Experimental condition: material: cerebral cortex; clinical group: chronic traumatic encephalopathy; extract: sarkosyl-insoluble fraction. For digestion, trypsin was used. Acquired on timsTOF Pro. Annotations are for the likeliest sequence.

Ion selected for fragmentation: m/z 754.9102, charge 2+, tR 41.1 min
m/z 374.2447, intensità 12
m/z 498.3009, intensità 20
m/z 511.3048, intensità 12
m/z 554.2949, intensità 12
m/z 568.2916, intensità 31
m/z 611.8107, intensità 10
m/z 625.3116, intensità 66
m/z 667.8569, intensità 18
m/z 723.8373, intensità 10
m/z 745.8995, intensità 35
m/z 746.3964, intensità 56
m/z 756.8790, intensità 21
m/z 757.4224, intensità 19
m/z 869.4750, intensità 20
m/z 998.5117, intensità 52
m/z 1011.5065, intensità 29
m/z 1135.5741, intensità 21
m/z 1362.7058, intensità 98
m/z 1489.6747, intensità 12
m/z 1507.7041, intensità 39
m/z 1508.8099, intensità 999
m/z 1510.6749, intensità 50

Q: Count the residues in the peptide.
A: Residue count: 12.

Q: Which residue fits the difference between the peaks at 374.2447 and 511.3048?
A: Gap: 137.0601 | Match: histidine (H) | Residue mass: 137.0589

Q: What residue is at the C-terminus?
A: K (lysine).

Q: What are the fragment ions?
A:
* 374.2447 = y3+
* 511.3048 = y4+
* 1011.5065 = y8+
* 498.3009 = b4+
* 869.4750 = b7+
* 998.5117 = b8+
* 1135.5741 = b9+
* 568.2916 = b9++
* 625.3116 = b10++
* 1362.7058 = b11+
* 611.8107 = y10-NH3++
* 667.8569 = y11-H2O++
* 745.8995 = p-H2O++
* 746.3964 = p-NH3++
* 1508.8099 = p+

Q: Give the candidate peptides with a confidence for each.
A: RILDEIEEHNIK (confident)

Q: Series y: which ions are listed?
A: y3, y4 and y8.

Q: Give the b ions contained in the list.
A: b4, b7, b8, b9, b10 and b11.

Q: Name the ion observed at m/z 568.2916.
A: The ion b9++ accounts for m/z 568.2916: the first 9 residues (RILDEIEEH), charge 2+.

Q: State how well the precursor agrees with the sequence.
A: Theory gives m/z 754.9070; the error is then +4.2 ppm.